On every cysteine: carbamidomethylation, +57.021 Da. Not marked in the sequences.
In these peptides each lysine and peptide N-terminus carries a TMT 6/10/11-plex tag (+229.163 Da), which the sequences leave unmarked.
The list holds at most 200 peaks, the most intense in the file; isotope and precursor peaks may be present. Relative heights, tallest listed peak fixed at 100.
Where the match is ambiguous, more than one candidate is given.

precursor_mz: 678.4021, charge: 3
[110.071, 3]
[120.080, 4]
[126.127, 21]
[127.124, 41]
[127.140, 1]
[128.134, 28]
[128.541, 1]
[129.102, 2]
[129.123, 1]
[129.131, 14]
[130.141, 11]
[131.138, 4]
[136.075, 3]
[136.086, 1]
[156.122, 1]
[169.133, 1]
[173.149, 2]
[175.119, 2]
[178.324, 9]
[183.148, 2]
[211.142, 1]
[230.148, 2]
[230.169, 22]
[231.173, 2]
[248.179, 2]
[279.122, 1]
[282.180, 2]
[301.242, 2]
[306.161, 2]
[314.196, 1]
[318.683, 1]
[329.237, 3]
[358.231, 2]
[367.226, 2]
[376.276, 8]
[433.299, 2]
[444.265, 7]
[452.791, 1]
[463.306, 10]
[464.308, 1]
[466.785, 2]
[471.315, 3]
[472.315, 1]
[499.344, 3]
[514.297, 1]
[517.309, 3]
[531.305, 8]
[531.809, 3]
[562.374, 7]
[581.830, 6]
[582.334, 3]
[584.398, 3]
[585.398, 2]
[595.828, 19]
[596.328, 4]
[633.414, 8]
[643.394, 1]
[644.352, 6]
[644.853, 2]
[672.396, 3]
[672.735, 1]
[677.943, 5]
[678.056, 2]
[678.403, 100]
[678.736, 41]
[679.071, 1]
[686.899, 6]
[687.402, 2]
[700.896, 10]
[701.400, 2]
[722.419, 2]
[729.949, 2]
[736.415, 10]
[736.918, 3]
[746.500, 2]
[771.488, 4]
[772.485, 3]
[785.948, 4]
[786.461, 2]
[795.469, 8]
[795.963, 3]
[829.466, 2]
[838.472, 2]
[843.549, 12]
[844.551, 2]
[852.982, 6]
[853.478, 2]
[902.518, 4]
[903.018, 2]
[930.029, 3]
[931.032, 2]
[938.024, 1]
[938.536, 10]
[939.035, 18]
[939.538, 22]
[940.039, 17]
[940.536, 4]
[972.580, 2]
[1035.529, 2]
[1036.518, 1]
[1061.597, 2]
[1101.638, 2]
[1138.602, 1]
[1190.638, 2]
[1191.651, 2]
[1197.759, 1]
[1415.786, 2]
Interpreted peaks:
mz,ion
126.127,reporter ion
127.124,reporter ion
128.134,reporter ion
129.131,reporter ion
130.141,reporter ion
131.138,reporter ion
183.148,PL-CO internal
211.142,PL internal
230.169,tag ion
231.173,tag ion isotope
282.180,PLA internal
301.242,a1
329.237,b1
376.276,y1
444.265,b2
463.306,y2
464.308,y2 isotope
466.785,b4++
531.305,b5++
531.809,b5++ isotope
562.374,y3
595.828,b6++
596.328,b6++ isotope
633.414,y4
644.352,b7++
644.853,b7++ isotope
672.396,precursor-H2O+++
672.735,precursor-H2O+++ isotope
678.403,precursor+++
678.736,precursor+++ isotope
679.071,precursor+++ 2nd isotope
700.896,b8++
701.400,b8++ isotope
729.949,y9++
736.415,b9++
736.918,b9++ isotope
746.500,y5
785.948,b10++
786.461,y10-H2O++
795.469,y10++
829.466,b11++
843.549,y6
844.551,y6 isotope
852.982,y11++
853.478,y11++ isotope
1061.597,b5
1101.638,y8
1190.638,b6
1191.651,b6 isotope
Best hit: VDMKEEPLAVSK [very strong]
Modifications: only the fixed ones; Elemental formula: C82[13C]12H160N17[15N]3O26S; Calculated monoisotopic mass: 2032.1847 Da; Precursor mass error: -0.1 ppm; Cleavages seen: 11 of 11; Source protein: Proliferation marker protein Ki-67 (MKI67, P46013)

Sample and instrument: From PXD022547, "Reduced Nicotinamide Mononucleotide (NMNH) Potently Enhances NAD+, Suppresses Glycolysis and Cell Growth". Sample: Homo sapiens. Recorded for this sample: material: cultured cells. Digestion was done with trypsin. Fragment spectra were generated by HCD and measured on Orbitrap Fusion Lumos.